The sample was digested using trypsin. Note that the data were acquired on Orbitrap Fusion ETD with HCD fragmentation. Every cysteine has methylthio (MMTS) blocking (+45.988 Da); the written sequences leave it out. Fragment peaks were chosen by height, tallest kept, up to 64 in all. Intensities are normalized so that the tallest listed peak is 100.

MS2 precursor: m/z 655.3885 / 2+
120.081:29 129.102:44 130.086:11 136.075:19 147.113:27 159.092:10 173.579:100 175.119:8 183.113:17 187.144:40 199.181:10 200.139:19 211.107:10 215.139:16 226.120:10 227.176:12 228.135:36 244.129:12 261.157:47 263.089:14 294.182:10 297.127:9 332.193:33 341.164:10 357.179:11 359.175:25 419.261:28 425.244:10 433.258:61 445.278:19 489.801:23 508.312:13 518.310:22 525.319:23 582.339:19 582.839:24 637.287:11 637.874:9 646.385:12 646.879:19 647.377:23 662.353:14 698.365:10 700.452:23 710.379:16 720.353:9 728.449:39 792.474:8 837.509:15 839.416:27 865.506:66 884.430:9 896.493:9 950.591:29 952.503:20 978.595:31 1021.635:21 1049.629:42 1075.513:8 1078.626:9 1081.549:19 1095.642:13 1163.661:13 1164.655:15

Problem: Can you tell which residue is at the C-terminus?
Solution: K = lysine.

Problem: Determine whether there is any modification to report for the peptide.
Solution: The answer is no.

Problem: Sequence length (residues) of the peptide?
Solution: Its length is 11 residues.

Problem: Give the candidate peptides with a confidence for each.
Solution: TIFRPLHLANK
How sure: confident, 99%

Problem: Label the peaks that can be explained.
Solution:
147.11  y1
261.16  y2
332.19  y3
445.28  y4
582.34  y5
792.47  y7
1095.64  y9
215.14  b2
518.31  b4
728.45  b6
865.51  b7
433.26  b7++
978.60  b8
489.80  b8++
1049.63  b9
525.32  b9++
1163.66  b10
129.10  y1-H2O
130.09  y1-NH3
244.13  y2-NH3
1078.63  y9-NH3
187.14  a2
700.45  a6
837.51  a7
950.59  a8
1021.64  a9
646.39  prec-H2O++
646.88  prec-NH3++
120.08  imm. F
647.38  prec-NH3++ isotope
1164.66  b10 isotope

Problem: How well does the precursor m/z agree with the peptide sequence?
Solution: The calculated m/z is 655.3906, so the error is -3.2 ppm.